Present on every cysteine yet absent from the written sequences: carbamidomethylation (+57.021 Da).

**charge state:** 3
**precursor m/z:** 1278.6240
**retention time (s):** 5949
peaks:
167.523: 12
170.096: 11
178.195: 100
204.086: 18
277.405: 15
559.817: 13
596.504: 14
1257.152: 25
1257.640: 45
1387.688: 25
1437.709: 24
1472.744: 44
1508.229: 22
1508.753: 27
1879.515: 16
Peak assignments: y25^2 1257.15, y27^2 +CT 1387.69, y29^2 +AV 1472.74, y30^2 +A 1508.23, b29^2 1508.75
Sequences that fit:
1. VYQEEGLAAVCTPALRPPSPGPVLSQ(+0.98)APEDEGGSPEK: possible
Neutral mass: 3832.850 Da

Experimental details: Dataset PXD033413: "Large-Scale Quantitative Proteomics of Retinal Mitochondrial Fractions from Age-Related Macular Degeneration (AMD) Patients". Sample species: Homo sapiens. Label-free quantitative proteomics of organelle (mitochondria)-enriched fractions of retinal pigment epithelium from human donor eyes, comparing donors without AMD (Minnesota Grading System stage 1) with donors with early AMD (stage 2). The aim is to find dysregulation of the RPE mitochondrial proteome during the transition from healthy aging to early AMD. Conditions of this sample: material: retinal pigment epithelium, organelle-enriched fraction; clinical group: no AMD (Minnesota Grading System stage 1). Proteins were subjected to digestion with trypsin. Data were collected on Orbitrap Fusion Lumos.